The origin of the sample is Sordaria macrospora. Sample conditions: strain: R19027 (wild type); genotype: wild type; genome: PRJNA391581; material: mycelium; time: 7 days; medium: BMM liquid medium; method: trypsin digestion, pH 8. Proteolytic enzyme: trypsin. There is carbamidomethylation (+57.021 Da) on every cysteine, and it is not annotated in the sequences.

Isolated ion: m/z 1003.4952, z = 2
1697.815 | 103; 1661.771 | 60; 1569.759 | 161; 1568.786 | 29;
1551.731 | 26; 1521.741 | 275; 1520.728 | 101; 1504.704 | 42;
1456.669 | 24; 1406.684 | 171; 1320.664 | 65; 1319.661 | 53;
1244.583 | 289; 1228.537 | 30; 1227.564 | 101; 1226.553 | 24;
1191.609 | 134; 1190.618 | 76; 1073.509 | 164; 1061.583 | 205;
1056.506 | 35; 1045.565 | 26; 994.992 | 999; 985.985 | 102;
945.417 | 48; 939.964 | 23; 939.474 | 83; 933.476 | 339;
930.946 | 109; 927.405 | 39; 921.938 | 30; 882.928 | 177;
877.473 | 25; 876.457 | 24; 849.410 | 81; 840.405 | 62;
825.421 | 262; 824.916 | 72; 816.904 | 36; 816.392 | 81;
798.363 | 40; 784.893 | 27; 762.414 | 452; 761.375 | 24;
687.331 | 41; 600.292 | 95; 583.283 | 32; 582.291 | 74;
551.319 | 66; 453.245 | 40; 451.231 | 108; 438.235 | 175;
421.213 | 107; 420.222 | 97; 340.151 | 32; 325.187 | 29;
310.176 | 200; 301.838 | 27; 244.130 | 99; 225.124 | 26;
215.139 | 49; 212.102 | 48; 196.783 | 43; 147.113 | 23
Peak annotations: 147.11 = y1 +K, 310.18 = y2 +Y, 438.24 = y3 +Q, 551.32 = y4 +L, 762.41 = y6 +PN, 876.46 = y7 +N, 933.48 = y8 +G, 1061.58 = y9 +K, 1190.62 = y10 +E, 1319.66 = y11 +E, 1406.68 = y12 +S, 1520.73 = y13 +N, 824.92 = y14++ +K, 600.29 = b5, 687.33 = b6 +S, 945.42 = b8 +EE, 1073.51 = b9 +K, 1244.58 = b11 +GN, 420.22 = y3-H2O, 421.21 = y3-NH3, 225.12 = b2-H2O, 340.15 = b3-H2O, 582.29 = b5-H2O, 798.36 = b7-H2O, 927.41 = b8-H2O, 1226.55 = b11-H2O, 1551.73 = b14-NH3, 840.41 = b15-NH3++, 921.94 = b16-NH3++, 215.14 = a2, 994.99 = precursor-NH3++, 212.10 = int NP, 244.13 = int DK, 325.19 = int PNL, 453.25 = int PNLQ, 1320.66 = y11 isotope
Rank 1: ELDKNSEEKGNPNLQYK, 0.99
Monoisotopic mass: 2004.9752 Da
Precursor mass error: +0.3 ppm
Matched intensity: 66%
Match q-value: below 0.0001
Species: Sordaria macrospora
Observed mass: 2004.976 Da
Order taken from the database: E1-D3, P12-N13